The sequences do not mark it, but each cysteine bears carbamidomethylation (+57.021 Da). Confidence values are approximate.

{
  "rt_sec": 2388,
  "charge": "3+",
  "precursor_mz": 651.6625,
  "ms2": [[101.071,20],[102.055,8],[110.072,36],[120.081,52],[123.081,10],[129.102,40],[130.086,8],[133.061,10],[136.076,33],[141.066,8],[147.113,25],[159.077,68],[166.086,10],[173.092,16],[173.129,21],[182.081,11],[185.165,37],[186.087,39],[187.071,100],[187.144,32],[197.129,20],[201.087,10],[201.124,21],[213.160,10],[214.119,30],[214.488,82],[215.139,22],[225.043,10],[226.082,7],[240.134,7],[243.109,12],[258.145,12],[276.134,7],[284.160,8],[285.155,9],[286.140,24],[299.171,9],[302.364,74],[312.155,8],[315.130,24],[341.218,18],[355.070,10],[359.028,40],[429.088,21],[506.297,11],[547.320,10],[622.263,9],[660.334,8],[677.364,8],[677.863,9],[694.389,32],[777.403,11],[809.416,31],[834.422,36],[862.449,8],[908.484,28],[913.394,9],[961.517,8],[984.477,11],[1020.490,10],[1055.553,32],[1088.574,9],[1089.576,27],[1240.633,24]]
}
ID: DAVNAELGQFVDFSANKK (prob. 99%)
Modified residues: none
Calculated monoisotopic mass: 1951.9640 Da
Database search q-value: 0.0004
Termini: one end was not made by the enzyme
Annotation: 147.113 [y1], 547.320 [y5], 694.389 [y6], 809.416 [y7], 908.484 [y8], 1055.553 [y9], 1240.633 [y11], 677.364 [y12^2], 777.403 [y14^2], 834.422 [y15^2], 187.071 [b2], 286.140 [b3], 129.102 [y1-18], 130.086 [y1-17], 159.077 [a2], 258.145 [a3], 285.155 [internal AVN], 299.171 [internal LGQ], 315.130 [internal NAE], 101.071 [imm Q], 102.055 [imm E], 120.081 [imm F], 677.863 [y12^2 isotope]

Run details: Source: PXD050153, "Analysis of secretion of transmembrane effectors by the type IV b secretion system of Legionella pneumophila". Taxon: Legionella pneumophila. Protein cleavage by trypsin. MS instrument: Q Exactive | fragmentation: HCD.